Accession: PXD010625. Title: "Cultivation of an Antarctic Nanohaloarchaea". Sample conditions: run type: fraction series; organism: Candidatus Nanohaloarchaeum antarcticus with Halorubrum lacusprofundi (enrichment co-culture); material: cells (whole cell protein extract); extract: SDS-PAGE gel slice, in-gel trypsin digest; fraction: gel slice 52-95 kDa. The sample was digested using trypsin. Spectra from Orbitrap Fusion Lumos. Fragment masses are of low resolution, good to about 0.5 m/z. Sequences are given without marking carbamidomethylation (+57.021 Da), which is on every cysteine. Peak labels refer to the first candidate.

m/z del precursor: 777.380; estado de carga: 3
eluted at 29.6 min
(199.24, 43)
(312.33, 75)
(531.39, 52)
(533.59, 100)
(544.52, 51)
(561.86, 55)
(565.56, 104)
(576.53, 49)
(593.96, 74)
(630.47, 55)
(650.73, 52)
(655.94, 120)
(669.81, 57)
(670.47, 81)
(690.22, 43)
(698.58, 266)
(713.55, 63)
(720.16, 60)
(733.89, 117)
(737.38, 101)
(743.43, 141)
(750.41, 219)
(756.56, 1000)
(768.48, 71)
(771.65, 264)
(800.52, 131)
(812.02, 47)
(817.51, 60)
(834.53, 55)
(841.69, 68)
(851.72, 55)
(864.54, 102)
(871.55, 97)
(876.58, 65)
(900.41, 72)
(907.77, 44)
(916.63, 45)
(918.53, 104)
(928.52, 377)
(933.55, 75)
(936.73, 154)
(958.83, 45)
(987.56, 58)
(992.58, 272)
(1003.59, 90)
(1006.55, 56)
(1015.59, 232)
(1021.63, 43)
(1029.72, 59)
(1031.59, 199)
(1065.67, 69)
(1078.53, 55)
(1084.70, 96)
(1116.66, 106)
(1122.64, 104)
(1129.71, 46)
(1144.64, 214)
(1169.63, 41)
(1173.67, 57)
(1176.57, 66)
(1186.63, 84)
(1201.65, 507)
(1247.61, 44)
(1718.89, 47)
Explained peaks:
y4 531.39
y5 630.47
y7 864.54
y9 992.58
y10 1129.71
y10²⁺ 565.56
y11 1186.63
y11²⁺ 593.96
b7 817.51
b8 918.53
b9 1031.59
b10 1144.64
b11 1201.65
b12²⁺ 669.81
b13²⁺ 698.58
b14²⁺ 733.89
y11-NH3 1169.63
b15-H2O²⁺ 768.48
a9 1003.59
p-H2O³⁺ 771.65
Top hit: VGEMERDTIIGHGASM(ox)VLNER
ID confidence: 99%
PTMs: oxidation on M16
Molecular formula: C95H160N30O34S2
Calculated monoisotopic mass: 2329.1155 Da
Explained intensity: 37%
Backbone bonds with an ion: 10 of 20